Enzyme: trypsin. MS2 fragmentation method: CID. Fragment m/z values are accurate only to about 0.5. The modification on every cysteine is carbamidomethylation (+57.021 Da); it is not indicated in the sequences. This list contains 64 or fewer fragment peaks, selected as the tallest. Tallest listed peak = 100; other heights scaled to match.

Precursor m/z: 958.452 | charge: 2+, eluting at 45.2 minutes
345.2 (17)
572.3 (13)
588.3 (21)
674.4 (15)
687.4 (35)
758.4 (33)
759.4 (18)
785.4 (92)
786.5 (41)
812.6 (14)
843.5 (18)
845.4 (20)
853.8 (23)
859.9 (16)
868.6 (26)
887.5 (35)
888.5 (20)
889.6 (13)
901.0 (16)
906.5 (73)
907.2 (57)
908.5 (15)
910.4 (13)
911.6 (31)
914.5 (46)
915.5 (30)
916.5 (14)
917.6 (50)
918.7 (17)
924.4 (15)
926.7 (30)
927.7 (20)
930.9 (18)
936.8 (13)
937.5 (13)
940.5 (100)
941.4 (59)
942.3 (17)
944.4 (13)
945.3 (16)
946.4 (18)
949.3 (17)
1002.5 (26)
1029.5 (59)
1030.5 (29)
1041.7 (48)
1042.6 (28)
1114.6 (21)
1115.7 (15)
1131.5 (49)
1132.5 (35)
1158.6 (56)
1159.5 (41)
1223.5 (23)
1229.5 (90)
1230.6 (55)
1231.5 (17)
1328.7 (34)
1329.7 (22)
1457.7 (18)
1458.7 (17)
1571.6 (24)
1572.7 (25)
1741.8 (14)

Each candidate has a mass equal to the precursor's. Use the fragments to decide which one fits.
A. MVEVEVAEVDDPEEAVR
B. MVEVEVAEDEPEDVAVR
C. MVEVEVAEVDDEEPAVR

Chosen: B (MVEVEVAEDEPEDVAVR).

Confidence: secure
Peak identities: 345.2 y(3)+ | 588.3 b(5)+ | 687.4 b(6)+ | 758.4 b(7)+ | 759.4 b(7)+ isotope | 785.4 y(7)+ | 786.5 y(7)+ isotope | 843.5 y(15)++ | 887.5 b(8)+ | 888.5 b(8)+ isotope | 914.5 y(8)+ | 915.5 y(8)+ isotope | 949.3 precursor-H2O++ | 1002.5 b(9)+ | 1029.5 y(9)+ | 1030.5 y(9)+ isotope | 1131.5 b(10)+ | 1132.5 b(10)+ isotope | 1158.6 y(10)+ | 1159.5 y(10)+ isotope | 1229.5 y(11)+ | 1230.6 y(11)+ isotope | 1328.7 y(12)+ | 1329.7 y(12)+ isotope | 1457.7 y(13)+ | 1458.7 y(13)+ isotope | 1571.6 b(14)+ | 1572.7 b(14)+ isotope | 1741.8 b(16)+